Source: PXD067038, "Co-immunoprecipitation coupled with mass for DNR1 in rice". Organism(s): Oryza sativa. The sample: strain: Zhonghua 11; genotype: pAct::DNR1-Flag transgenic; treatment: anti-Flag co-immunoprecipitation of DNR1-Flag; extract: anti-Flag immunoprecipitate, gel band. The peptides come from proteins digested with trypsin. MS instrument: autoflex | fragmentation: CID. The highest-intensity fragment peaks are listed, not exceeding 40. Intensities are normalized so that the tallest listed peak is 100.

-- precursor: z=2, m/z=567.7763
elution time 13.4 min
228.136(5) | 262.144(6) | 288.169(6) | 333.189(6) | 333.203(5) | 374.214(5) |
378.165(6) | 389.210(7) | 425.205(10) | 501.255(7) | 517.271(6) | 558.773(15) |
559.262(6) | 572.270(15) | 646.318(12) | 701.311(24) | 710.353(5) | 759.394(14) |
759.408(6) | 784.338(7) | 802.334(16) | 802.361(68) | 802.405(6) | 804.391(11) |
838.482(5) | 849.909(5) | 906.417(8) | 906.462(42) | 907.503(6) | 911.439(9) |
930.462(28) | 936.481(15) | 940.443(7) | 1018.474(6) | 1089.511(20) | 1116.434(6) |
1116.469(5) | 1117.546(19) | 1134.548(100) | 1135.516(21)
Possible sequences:
  (+57.02)-FKTEFYDK	fair
Measured neutral mass: 1133.538 Da
Ion assignments: 262.144 y2, 333.189 b2, 378.165 int(TEF), 425.205 y3, 558.773 precursor-H2O 2+, 559.262 precursor-NH3 2+, 572.270 y4, 701.311 y5, 710.353 b5, 784.338 y6-H2O, 802.361 y6, 930.462 y7, 1134.548 precursor